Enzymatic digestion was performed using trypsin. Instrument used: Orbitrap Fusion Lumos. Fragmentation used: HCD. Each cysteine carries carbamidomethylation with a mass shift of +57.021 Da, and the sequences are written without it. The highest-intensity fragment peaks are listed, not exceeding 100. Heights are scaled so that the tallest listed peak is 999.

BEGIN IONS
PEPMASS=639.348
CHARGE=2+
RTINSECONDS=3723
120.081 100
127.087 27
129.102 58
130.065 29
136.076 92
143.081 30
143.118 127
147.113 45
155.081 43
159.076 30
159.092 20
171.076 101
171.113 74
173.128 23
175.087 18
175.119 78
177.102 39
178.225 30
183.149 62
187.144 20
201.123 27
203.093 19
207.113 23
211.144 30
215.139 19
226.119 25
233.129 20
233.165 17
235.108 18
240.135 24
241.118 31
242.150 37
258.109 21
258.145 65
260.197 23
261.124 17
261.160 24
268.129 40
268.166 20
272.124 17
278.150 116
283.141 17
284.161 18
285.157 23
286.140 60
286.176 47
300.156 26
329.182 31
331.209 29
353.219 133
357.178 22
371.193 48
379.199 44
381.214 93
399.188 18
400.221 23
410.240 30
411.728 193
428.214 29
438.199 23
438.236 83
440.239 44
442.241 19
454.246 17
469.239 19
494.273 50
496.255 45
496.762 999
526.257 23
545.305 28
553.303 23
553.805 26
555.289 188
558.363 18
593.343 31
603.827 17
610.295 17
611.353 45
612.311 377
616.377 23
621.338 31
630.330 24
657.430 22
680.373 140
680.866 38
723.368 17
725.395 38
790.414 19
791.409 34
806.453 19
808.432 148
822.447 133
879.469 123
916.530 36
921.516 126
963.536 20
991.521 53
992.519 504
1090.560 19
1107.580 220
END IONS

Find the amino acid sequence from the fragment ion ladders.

The uncharged mass of the precursor at m/z 639.348 (2+) is 1276.681 Da.

In the y series, reading runs from the C-terminus and begins at water plus a proton (19.018):
y1 175.119: +156.101 = R
y 331.209: +156.090 = a gap, perhaps R, or G + V
y 494.273: +163.064 = Y
y 593.343: +99.070 = V
y 680.373: +87.030 = S
y 808.432: +128.059 = Q
y 921.516: +113.084 = L/I
y 1107.580: +186.064 = a gap, perhaps W, or A + D, or E + G
From the last y ion to the intact peptide (MH+): 170.11 = a gap, perhaps A + V, or G + L/I

Here is the b series, read from the N-terminus and starting from a proton (1.007):
b2 171.113: +170.106 = a gap, perhaps A + V, or G + L/I
b3 286.140: +115.027 = a gap consistent with D
b4 357.178: +71.038 = A

Putting the steps together: <gap 170.106><gap 115.027>ALQSVY<gap 156.090>R. This is not a full sequence. I and L are not distinguished.

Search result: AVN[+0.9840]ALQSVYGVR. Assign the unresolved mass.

170.106: AV, 170.106 by calculation
115.027: N[+0.9840], 115.027 by calculation
156.090: GV, 156.090 by calculation
Whole peptide: calculated 1276.678 Da, measured 1276.681.

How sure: high
Peaks accounted for:
175.119,y1
331.209,y3
494.273,y4
593.343,y5
680.373,y6
808.432,y7
921.516,y8
1107.580,y10
603.827,y11 2+
171.113,b2
286.140,b3
357.178,b4
790.414,y7-H2O
791.409,y7-NH3
1090.560,y10-NH3
268.129,b3-H2O
143.118,a2
258.145,a3
329.182,a4
300.156,internal N[+0.9840]AL
400.221,internal ALQS
428.214,internal N[+0.9840]ALQ
136.076,immonium Y